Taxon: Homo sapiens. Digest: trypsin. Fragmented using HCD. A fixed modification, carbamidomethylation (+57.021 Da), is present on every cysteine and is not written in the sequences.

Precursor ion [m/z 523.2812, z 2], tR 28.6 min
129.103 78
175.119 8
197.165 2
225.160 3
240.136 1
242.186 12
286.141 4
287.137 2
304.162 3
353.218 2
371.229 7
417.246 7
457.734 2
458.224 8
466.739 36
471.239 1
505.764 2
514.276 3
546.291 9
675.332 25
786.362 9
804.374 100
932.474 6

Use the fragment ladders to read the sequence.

The 2+ precursor at m/z 523.2812 corresponds to a neutral mass of 1044.548 Da.

y series, read from the C-terminus, starting from water plus a proton (19.018):
y1 175.119: +156.101 = R
y2 304.162: +129.043 = E
y3 417.246: +113.084 = L/I
y4 546.291: +129.045 = E
y5 675.332: +129.041 = E
y6 804.374: +129.042 = E
y7 932.474: +128.100 = K
Difference between MH+ and the last y ion: 113.08 = L/I

b ladder, starting at 1.007 for a proton, read from the N-terminus:
b2 242.186: +241.179 = possibly K + L/I
b3 371.229: +129.043 = E

The spectrum is assigned to LKEEEIER, calculated mass 1044.545 Da. The steps do not tell L from I, so the letters chosen there are not shown by the ladders.

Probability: 98%
Fragment ions: 175.119 = y(1) | 225.160 = b(2)-NH3 | 242.186 = b(2) | 287.137 = y(2)-NH3 | 304.162 = y(2) | 353.218 = b(3)-H2O | 371.229 = b(3) | 417.246 = y(3) | 457.734 = y(7)-H2O²⁺ | 458.224 = y(7)-NH3²⁺ | 466.739 = y(7)²⁺ | 514.276 = prec-H2O²⁺ | 546.291 = y(4) | 675.332 = y(5) | 786.362 = y(6)-H2O | 804.374 = y(6) | 932.474 = y(7)